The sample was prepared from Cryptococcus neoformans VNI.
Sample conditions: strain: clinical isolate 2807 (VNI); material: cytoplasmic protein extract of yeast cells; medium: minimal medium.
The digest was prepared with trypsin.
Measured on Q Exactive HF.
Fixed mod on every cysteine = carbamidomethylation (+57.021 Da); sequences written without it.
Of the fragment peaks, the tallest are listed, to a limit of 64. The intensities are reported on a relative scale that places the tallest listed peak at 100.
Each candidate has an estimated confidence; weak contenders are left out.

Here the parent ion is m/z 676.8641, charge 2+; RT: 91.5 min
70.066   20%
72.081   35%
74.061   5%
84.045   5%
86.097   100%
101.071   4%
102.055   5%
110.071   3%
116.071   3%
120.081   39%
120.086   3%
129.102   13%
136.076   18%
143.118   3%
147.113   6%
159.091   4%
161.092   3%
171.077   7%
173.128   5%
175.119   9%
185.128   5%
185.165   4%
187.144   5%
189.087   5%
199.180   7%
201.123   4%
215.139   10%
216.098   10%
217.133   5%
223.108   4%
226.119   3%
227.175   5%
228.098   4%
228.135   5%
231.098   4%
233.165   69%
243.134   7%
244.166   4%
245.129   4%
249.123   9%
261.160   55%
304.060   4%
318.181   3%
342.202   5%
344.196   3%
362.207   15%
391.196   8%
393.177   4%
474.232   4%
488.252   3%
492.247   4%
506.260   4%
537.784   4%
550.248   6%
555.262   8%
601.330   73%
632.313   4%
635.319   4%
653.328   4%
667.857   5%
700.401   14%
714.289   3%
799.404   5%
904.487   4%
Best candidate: LFTSGFVPISER (prob. 99%)
PTMs: none; Molecular formula: C63H97N15O18; Calculated monoisotopic mass: 1351.7136 Da; Precursor mass error: +0.0 ppm; Explained intensity: 73%; Bonds covered: 8 of 11; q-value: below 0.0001; Source protein: aspartyl aminopeptidase (CNAG_01169, J9VNI6); Neutral mass: 1351.714 Da; Order taken from the database: L1-F2, P8-I9, S10-E11
Assigned peaks: 175.119 y1, 391.196 y3, 601.330 y5, 700.401 y6, 904.487 y8, 261.160 b2, 362.207 b3, 506.260 b5, 653.328 b6, 537.784 y10-H2O++, 344.196 b3-H2O, 488.252 b5-H2O, 635.319 b6-H2O, 233.165 a2, 667.857 p-H2O++, 161.092 internal-TS-CO, 171.077 internal-TS-H2O, 173.128 internal-IS-CO, 189.087 internal-TS, 201.123 internal-IS, 249.123 internal-FT, 393.177 internal-FTSG, 70.066 imm(P), 72.081 imm(V), 74.061 imm(T), 84.045 imm(E-H2O), 86.097 imm(L/I), 102.055 imm(E), 120.081 imm(F)